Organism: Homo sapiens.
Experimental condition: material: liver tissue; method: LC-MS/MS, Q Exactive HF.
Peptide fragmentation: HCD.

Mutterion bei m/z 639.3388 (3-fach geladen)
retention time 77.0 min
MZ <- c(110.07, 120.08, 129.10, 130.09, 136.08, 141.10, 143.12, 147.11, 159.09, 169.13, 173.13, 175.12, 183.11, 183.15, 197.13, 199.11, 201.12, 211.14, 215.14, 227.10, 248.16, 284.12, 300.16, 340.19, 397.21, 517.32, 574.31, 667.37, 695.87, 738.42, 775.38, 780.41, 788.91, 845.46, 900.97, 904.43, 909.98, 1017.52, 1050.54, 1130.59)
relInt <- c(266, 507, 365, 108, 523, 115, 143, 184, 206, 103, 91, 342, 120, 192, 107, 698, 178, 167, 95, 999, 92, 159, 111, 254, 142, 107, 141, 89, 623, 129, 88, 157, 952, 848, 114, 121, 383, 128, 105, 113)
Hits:
1. PELWGSVLLESNPYRR | very likely
Modified residues: none
Molecular formula: C87H134N24O25
Protein's organism: Homo sapiens
Observed mass: 1914.995 Da
Ions assigned: y1 = 175.12, y9++ = 574.31, y12++ = 695.87, y13++ = 788.91, y14++ = 845.46, y15++ = 909.98, b2 = 227.10, b3 = 340.19, y6-NH3 = 775.38, y7-NH3 = 904.43, y8-NH3 = 1017.52, y9-NH3 = 1130.59, y15-H2O++ = 900.97, a2 = 199.11, Y immonium = 136.08, W immonium = 159.09